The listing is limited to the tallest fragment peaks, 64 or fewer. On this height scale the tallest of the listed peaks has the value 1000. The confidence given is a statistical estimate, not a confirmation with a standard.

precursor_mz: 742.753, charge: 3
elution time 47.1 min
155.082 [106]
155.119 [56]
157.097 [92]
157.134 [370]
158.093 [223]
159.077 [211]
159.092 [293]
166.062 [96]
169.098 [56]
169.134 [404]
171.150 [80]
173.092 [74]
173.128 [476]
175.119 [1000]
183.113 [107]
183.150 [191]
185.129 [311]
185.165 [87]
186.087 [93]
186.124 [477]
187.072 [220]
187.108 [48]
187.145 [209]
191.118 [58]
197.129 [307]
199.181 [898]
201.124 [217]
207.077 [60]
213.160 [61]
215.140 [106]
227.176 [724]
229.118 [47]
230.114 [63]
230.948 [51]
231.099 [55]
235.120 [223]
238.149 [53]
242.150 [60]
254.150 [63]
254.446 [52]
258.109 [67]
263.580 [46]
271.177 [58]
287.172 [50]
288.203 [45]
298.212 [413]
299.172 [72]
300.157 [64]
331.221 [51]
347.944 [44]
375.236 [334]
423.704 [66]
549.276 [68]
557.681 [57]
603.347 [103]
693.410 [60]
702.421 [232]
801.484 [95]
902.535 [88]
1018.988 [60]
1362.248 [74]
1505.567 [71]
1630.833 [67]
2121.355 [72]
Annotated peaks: [(175.119, "y1+"), (288.203, "y2+"), (375.236, "y3+"), (603.347, "y5+"), (702.421, "y6+"), (801.484, "y7+"), (902.535, "y8+"), (693.410, "y13++"), (159.077, "b2+"), (287.172, "b3+"), (242.150, "b5++"), (158.093, "y1-NH3+"), (271.177, "y2-NH3+"), (298.212, "internal-LLA"), (300.157, "internal-GEL")]
Assignment: TGKPVTEQGELLATVVLDSIR, probability 0.99
Monoisotopic mass: 2225.2267 Da | Explained intensity: 28% | Bond coverage: 11 of 20 | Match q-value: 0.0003 | Protein: D,D-heptose 1,7-bisphosphate phosphatase (gmhB, A0A191W2E8) | Position in protein: 155-175 | Taxon: Vibrio anguillarum | Observed mass: 2225.237 Da

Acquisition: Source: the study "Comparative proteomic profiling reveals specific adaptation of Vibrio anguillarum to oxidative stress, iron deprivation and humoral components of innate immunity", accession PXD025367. The sample material stems from Vibrio anguillarum. The sample was digested using trypsin. Instrument: Q Exactive (fragmentation by HCD).